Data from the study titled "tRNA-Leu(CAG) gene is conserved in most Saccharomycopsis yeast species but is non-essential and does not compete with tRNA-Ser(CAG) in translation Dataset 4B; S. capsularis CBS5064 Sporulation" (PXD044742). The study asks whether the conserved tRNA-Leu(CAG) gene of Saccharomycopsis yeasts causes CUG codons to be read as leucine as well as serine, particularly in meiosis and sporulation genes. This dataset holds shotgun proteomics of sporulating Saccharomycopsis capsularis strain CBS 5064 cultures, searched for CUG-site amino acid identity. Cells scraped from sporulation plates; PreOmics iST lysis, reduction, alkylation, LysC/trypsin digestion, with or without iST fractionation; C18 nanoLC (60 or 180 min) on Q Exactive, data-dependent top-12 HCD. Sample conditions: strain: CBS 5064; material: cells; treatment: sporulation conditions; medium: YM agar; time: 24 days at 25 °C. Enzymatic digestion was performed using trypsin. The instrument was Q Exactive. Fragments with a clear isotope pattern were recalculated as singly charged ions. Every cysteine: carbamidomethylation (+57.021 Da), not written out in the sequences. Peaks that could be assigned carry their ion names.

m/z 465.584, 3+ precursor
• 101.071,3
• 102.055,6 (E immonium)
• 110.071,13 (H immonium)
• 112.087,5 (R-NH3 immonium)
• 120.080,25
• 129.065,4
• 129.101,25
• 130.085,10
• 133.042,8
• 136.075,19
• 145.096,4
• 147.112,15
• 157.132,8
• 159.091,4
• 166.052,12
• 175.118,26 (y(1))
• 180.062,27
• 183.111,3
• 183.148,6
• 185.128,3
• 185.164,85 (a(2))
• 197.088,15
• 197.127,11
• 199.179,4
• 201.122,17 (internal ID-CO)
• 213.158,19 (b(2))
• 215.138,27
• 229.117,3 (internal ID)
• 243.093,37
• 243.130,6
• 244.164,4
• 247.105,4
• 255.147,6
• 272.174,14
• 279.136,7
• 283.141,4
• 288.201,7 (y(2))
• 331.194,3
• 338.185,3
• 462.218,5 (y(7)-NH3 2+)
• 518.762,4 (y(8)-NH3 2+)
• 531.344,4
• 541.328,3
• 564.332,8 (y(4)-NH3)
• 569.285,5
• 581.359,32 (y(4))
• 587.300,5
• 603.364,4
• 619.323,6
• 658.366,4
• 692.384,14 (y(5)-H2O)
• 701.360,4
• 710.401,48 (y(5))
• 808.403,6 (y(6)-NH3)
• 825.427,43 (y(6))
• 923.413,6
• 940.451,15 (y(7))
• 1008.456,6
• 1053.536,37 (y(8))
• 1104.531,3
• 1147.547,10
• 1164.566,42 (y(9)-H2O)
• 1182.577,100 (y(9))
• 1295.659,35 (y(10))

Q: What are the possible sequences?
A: VIEIDDEHRLR
Assignment confidence: 99%
Other possibilities: none

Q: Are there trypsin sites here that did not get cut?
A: 1 missed, following R9.

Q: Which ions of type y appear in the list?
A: y1, y2, y4, y5, y6, y7, y8, y9 and y10.

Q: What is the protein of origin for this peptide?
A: 40S ribosomal protein S6 (DASC09_037600, A0AAV5QPE7, Saccharomycopsis crataegensis), residues 15 to 25.